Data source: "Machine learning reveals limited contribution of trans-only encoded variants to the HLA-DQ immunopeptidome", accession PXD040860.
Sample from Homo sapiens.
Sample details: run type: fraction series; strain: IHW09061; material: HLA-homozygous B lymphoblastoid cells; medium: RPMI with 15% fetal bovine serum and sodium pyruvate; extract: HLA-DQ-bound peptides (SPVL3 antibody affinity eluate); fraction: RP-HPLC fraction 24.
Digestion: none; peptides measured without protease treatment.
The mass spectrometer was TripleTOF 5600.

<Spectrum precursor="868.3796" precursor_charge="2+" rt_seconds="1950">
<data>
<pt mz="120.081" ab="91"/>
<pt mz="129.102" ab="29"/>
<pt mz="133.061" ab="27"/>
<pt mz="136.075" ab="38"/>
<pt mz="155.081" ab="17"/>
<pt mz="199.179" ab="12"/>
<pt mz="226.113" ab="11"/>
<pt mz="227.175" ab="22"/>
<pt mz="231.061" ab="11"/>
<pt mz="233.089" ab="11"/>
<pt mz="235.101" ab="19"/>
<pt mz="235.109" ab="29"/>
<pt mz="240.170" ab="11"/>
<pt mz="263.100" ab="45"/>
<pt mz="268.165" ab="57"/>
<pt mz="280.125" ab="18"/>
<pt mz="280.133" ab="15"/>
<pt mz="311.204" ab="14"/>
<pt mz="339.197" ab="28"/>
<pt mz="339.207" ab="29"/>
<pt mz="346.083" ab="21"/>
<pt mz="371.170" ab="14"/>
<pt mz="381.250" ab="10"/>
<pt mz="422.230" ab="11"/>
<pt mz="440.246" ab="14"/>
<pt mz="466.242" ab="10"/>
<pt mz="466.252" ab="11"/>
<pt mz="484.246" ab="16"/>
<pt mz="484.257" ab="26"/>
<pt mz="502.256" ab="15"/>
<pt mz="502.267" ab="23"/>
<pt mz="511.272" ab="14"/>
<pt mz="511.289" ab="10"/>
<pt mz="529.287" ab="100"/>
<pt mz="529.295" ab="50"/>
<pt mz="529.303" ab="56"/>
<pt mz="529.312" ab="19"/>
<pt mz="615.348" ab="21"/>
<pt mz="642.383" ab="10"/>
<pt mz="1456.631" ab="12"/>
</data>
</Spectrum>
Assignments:
ion	m/z
imm(F)	120.081
y2-NH3+	263.100
imm(Y)	136.075
y1+	133.061
b4-H2O+	484.257
b4+	502.267
b5+	615.348
y2+	280.133
b3-H2O+	371.170
b12+	1456.631
Interpretation: EMKLLAYDDDFDFN (0.90)
PTMs: none
Theoretical neutral mass: 1734.7447 Da
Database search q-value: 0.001
Protein match: DBH-like monooxygenase protein 1 (MOXD1, Q6UVY6)
Residues the ladder does not order: E1-L4, A6-D12